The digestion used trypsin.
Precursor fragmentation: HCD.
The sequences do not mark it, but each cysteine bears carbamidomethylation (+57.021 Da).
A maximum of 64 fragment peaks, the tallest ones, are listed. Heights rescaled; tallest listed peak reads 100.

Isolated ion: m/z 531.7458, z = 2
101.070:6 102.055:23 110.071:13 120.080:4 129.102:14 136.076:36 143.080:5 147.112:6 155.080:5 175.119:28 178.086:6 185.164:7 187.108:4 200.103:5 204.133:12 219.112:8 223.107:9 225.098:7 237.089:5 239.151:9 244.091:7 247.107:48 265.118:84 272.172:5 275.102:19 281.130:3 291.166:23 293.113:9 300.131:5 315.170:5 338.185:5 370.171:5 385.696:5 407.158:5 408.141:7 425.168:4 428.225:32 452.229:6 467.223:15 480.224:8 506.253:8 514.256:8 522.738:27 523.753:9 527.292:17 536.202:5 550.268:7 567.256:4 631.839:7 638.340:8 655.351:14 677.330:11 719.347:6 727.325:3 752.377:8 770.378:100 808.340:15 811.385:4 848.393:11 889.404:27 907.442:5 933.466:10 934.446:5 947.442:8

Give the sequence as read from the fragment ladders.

The precursor ion at m/z 531.7458 carries charge 2+, so its neutral mass is 1061.477 Da.

y fragments, read from the C-terminus, starting with one water and one proton (19.018):
y1 147.112: +128.094 = K
y2 204.133: +57.021 = G
y3 291.166: +87.033 = S
y4 428.225: +137.059 = H
y5 527.292: +99.067 = V
y6 655.351: +128.059 = Q
y7 770.378: +115.027 = D
From the final y ion to the full peptide (MH+): 292.11 = a gap that may be E + Y (this step gives no order)

With a proton (1.007) as the starting point, the b ladder from the N-terminus reads:
b2 293.113: +292.106 = a gap that may be E + Y (this step gives no order)
b3 408.141: +115.028 = D
b4 536.202: +128.061 = Q

The steps fix <gap 292.106>DQVHSGK, where a mass stands for residues that they leave open.

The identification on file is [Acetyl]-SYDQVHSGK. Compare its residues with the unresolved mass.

Gap 292.106 -> [Acetyl]-SY (292.106)
The whole peptide comes to 1061.478 Da, against 1061.477 measured.

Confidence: 0.99
Identified fragments:
imm(Q): 101.070
a1: 102.055
imm(H): 110.071
y1-H2O: 129.102
imm(Y): 136.076
y1: 147.112
y2-NH3: 187.108
y2: 204.133
internal HS: 225.098
internal DQ: 244.091
a2: 265.118
b2-H2O: 275.102
y3: 291.166
b2: 293.113
y7++: 385.696
internal YDQ: 407.158
b3: 408.141
y4: 428.225
y8++: 467.223
precursor-H2O++: 522.738
y5: 527.292
b4: 536.202
y6: 655.351
y7: 770.378